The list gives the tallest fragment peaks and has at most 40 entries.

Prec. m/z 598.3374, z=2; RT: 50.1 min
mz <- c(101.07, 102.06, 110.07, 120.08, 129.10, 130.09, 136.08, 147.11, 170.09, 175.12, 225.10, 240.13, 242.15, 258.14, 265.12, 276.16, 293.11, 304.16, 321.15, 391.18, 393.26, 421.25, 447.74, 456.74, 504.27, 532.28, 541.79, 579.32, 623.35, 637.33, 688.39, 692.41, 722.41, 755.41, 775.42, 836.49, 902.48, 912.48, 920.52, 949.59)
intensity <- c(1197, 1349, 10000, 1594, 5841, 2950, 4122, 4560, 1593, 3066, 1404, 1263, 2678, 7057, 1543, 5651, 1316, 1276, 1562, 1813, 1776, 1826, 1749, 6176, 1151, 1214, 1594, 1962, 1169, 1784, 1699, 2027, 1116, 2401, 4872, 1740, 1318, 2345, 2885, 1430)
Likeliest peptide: LGIHSALLDEK
P(correct): 0.99
Modified residues: none; Elemental formula: C53H90N14O17; Calculated mass: 1194.6608 Da; Error: -0.5 ppm; Bond coverage: 9 of 10; Protein: Glutaredoxin-related protein 5, mitochondrial (GLRX5, Q86SX6); Residues: 141-151; Neutral mass: 1194.660 Da
Peak annotations: [(102.06, "imm E"), (110.07, "imm H"), (129.10, "y1-18"), (130.09, "y1-17"), (147.11, "y1"), (225.10, "HS internal"), (258.14, "y2-18"), (276.16, "y2"), (391.18, "y3"), (393.26, "a4"), (421.25, "b4"), (447.74, "y8-18^2"), (456.74, "y8^2"), (504.27, "y4"), (541.79, "y10^2"), (579.32, "b6"), (688.39, "y6"), (692.41, "b7"), (775.42, "y7"), (912.48, "y8"), (920.52, "b9")]

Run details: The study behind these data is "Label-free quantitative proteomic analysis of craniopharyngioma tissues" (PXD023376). The specimen is from Homo sapiens. The sample: material: tumor tissue; clinical group: adamantinomatous craniopharyngioma. The peptides result from digestion with trypsin. Acquisition: HCD on Q Exactive Plus.